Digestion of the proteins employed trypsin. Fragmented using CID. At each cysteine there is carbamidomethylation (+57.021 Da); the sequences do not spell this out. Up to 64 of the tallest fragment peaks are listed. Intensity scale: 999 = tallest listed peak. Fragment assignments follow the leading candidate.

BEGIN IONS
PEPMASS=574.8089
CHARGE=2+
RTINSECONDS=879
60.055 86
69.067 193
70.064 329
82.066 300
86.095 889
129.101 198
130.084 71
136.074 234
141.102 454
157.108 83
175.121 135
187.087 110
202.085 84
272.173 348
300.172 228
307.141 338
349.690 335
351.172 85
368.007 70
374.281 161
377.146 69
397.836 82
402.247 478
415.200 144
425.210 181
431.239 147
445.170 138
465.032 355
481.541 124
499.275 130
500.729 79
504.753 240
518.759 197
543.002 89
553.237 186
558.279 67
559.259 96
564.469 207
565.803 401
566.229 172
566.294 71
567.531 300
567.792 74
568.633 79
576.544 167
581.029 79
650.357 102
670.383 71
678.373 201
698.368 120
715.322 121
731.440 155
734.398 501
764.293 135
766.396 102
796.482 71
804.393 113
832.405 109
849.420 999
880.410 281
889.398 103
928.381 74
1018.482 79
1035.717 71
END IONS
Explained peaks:
* 175.121 = y1 +R
* 431.239 = y3 +QQ
* 734.398 = y5 +FR
* 849.420 = y6 +D
* 300.172 = b2 +IW
* 415.200 = b3 +D
* 157.108 = y1-18
* 832.405 = y6-17
* 1018.482 = y7-17
* 351.172 = b5-17^2
* 272.173 = a2
* 565.803 = precursor-18^2
* 566.294 = precursor-17^2
* 86.095 = imm(L/I)
Ranked matches:
1. IWDFRQQR - likely
Measured neutral mass: 1147.603 Da